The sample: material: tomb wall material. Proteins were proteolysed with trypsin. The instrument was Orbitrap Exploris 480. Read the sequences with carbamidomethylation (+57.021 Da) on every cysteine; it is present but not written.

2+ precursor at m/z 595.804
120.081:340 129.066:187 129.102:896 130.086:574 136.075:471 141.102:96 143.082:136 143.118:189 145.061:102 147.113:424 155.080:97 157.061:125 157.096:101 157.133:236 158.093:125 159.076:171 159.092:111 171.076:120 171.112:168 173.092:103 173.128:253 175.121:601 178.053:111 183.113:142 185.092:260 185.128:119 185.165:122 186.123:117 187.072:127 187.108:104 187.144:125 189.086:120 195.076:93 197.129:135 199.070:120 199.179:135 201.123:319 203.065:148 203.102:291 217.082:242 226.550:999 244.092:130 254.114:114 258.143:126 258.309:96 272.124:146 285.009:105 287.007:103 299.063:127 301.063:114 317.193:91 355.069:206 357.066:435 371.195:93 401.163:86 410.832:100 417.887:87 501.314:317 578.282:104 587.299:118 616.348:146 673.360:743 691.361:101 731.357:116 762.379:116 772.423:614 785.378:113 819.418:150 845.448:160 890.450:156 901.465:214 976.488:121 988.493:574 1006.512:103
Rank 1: TTSEVGDAIAAR (0.99)
Mods: none
Intensity explained: 29%
Bonds covered: 8 of 11
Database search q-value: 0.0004
Neutral mass: 1189.593 Da
Residues the ladder does not order: A8-I9
Peak assignments:
* 175.121 = y1
* 317.193 = y3
* 501.314 = y5
* 616.348 = y6
* 673.360 = y7
* 772.423 = y8
* 901.465 = y9
* 988.493 = y10
* 203.102 = b2
* 158.093 = y1-17
* 185.092 = b2-18
* 272.124 = b3-18
* 401.163 = b4-18
* 587.299 = precursor-17^2+
* 244.092 = internal GDA